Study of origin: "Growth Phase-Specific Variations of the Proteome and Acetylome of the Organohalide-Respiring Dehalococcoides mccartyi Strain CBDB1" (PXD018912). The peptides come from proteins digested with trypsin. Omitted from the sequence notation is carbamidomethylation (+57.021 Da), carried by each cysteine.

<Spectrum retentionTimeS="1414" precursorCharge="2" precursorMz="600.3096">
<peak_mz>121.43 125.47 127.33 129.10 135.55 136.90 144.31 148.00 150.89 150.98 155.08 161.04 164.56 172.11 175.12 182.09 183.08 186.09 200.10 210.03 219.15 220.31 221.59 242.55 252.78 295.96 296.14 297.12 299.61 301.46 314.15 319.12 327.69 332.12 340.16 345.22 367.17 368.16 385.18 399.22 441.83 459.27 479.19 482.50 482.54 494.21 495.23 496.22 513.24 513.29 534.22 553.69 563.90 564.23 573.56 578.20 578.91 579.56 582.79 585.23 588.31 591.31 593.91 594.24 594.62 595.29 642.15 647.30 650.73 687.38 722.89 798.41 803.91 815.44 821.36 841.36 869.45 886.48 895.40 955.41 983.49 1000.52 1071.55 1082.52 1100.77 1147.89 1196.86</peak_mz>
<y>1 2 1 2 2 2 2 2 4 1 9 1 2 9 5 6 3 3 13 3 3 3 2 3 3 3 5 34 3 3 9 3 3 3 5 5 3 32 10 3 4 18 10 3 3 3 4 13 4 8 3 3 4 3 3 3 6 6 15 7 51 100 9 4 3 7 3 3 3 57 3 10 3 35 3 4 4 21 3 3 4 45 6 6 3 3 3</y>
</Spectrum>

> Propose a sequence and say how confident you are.
QANAQVENGLR
P(correct): 0.99

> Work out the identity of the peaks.
a2 172.11, y1 175.12, b2-H2O 182.09, b2-NH3 183.08, internal AN 186.09, b2 200.10, b3-H2O 296.14, b3-NH3 297.12, b3 314.15, y3 345.22, b4-H2O 367.17, b4-NH3 368.16, b4 385.18, y7-H2O^2 399.22, y4 459.27, b5-H2O 495.23, b5-NH3 496.22, b5 513.24, y5 588.31, parent-H2O^2 591.31, b6-NH3 595.29, y6 687.38, y7-NH3 798.41, y7 815.44, y8-NH3 869.45, y8 886.48, y9-NH3 983.49, y9 1000.52, y10 1071.55

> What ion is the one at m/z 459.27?
The ion observed at m/z 459.27 is y4. It represents the last 4 residues (NGLR), charge 1+.

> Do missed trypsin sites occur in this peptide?
None were missed.